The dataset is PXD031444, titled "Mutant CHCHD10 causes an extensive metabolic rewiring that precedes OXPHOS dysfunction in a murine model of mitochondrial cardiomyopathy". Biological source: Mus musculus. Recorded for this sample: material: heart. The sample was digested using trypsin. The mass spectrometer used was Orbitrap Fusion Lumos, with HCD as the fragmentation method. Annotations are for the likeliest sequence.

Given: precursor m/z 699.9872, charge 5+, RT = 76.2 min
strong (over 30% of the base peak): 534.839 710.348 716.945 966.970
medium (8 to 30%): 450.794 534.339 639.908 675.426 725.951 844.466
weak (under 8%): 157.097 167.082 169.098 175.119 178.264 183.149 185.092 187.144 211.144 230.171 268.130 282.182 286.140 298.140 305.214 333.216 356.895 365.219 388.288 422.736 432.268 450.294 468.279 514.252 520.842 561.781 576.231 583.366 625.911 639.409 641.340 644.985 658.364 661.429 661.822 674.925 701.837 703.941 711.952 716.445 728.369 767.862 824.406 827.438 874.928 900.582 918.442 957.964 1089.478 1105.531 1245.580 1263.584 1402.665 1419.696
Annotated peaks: y1 +R at 175.119; y3 +TR at 432.268; y5 +PE at 658.364; y7 +VS at 844.466; y7^2 at 422.736; y9^2 +YD at 561.781; y11^2 +AE at 661.822; y12 +P at 1419.696; y12^2 at 710.348; y13^2 +D at 767.862; y14^2 +L at 824.406; y15^2 +T at 874.928; y16^2 +S at 918.442; y17^2 +P at 966.970; y17^3 at 644.985; b1 +(+304.21)-Y at 468.279; b2 +K(+304.21) at 900.582; b2^2 at 450.794; b4^2 +PA at 534.839; b5^2 +P at 583.366; b6^2 +L at 639.908; b7^2 +A at 675.426; b8^2 +T at 725.951; y5-NH3 at 641.340; y6-NH3 at 728.369; y7-NH3 at 827.438; y9-NH3 at 1105.531; y12-NH3 at 1402.665; y12-NH3^2 at 701.837; y17-H2O^2 at 957.964; b8-H2O^2 at 716.945; int(PS-CO) at 157.097; int(PS-H2O) at 167.082; int(PA) at 169.098; int(PL-CO) at 183.149; int(PS) at 185.092; int(PL) at 211.144; int(PST-H2O) at 268.130; int(APL) at 282.182; int(PST) at 286.140; int(PAE) at 298.140; int(PSTLD) at 514.252; int(PAEYD) at 576.231; tag ion at 305.214
Sequences that fit:
1. (+304.21)-YK(+304.21)PAPLATLPSTLDPAEYDVSPETRR: near certain, 99%
Modifications: a TMTpro tag on the N-terminus and a TMTpro tag on K2; Monoisotopic mass: 3494.8906 Da; Intensity explained: 84%; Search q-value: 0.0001; Protein: NADH dehydrogenase [ubiquinone] 1 beta subcomplex subunit 4 (Ndufb4, Q9CQC7); Organism: Mus musculus; Precursor neutral mass: 3494.900 Da; Residues whose order the peaks leave open: P3-A4, A16-E17, Y18-D19, V20-S21, P22-E23, T24-R25